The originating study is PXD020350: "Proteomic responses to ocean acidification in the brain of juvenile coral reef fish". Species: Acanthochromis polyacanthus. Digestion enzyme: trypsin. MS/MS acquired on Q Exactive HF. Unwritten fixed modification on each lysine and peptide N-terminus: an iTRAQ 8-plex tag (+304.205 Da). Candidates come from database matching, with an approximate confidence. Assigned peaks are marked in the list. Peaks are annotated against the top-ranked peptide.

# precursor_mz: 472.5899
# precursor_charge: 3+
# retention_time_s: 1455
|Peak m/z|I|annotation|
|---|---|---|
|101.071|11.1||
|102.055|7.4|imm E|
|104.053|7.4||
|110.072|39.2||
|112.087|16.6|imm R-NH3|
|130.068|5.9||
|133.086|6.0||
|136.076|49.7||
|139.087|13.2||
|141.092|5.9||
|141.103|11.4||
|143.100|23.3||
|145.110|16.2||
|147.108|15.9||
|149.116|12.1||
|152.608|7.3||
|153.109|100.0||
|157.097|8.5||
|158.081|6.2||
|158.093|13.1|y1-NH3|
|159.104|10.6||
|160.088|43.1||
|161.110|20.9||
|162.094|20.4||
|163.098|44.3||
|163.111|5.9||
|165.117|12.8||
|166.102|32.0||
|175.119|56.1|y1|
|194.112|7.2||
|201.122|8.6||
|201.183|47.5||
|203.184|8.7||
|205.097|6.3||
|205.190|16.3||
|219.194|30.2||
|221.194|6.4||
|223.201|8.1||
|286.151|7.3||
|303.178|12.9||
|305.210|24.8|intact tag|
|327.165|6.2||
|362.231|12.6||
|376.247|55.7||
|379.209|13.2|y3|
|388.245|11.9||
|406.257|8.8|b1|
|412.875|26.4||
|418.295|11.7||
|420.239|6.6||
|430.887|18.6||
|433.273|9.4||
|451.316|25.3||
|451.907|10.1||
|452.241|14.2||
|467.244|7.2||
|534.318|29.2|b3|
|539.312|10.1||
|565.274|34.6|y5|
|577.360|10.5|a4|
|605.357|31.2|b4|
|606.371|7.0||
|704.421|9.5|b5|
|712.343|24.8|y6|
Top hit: TAGAVFGEGFR, 99%
Mods: only the fixed ones
Molecular formula: C57[13C]7H98N17[15N]O18
Precursor mass error: -2.3 ppm
Share of listed intensity explained: 23%
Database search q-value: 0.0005
Taxon: Acanthochromis polyacanthus
Measured neutral mass: 1414.748 Da